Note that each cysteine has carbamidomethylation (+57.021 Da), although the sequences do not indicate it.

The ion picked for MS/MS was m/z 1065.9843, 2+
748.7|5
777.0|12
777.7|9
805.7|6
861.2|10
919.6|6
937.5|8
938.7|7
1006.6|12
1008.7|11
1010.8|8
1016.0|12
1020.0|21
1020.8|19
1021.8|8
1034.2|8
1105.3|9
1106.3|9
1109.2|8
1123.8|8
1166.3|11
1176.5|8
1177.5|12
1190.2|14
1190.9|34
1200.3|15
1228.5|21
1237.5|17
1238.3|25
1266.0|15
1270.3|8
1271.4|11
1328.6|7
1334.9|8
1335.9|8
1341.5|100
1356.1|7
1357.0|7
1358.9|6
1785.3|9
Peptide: [Acetyl]-ADAFGDELFSVFEGDAATAR
Confidence: 0.90
Monoisotopic mass: 2129.9542 Da
Precursor mass error: -0.1 ppm
Measured neutral mass: 2129.954 Da
Stretches of unproven order: A1-L8, F9-V11, E13-R20
Ion assignments: 937.5 (y9); 1270.3 (y12 +FSV); 861.2 (b8); 1341.5 (b12); 919.6 (y9-H2O); 1176.5 (b11-H2O)

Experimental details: Taxon: Gallus gallus. Digestion protease: trypsin. The instrument in this experiment was LTQ Orbitrap Velos. Expect fragment mass errors of up to 0.5 m/z.